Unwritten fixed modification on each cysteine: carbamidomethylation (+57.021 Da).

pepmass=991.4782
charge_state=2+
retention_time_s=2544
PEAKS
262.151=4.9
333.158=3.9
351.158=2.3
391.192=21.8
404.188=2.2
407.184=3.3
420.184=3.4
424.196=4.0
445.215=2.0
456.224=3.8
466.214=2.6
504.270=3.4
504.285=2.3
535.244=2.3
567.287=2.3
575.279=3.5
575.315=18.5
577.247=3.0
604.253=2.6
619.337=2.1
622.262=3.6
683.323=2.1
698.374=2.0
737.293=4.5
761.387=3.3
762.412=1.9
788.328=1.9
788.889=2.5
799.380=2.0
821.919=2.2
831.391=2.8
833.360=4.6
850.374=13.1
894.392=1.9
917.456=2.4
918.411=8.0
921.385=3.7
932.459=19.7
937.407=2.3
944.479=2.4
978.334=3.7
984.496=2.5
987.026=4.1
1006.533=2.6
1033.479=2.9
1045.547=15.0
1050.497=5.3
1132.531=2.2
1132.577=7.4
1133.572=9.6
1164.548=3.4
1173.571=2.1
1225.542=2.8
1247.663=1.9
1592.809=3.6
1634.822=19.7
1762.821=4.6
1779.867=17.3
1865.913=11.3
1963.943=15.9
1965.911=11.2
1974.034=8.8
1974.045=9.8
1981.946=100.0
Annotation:
262.151 y2
391.192 y3
504.285 y4
575.315 y5
761.387 y6
932.459 y8
1045.547 y9
1132.577 y10
1779.867 y16
535.244 b5
622.262 b6
737.293 b7
850.374 b8
937.407 b9
1050.497 b10
1164.548 b11
1762.821 y16-NH3
917.456 y17-NH3²⁺
604.253 b6-H2O
833.360 b8-NH3
1033.479 b10-NH3
1981.946 parent
333.158 internal-FGQ
1133.572 y10 isotope
Best hit: MAFGQSDLSINGWAIESR
Assignment confidence: very high
Modifications: none | Calculated mass: 1980.9364 Da | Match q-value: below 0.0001 | Protein: propionyl-CoA carboxylase (CCNA_02261, A0A0H3CA85) | Residues: 321-338 | Precursor neutral mass: 1980.942 Da | Order not shown by the fragments: M1-A2, F3-Q5, S17-R18

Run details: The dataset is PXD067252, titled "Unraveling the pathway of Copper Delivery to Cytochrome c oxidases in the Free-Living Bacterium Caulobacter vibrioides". Sample from Caulobacter vibrioides NA1000. Sample details: strain: NA1000; material: whole cells. The digesting enzyme was trypsin. Recorded on timsTOF Pro.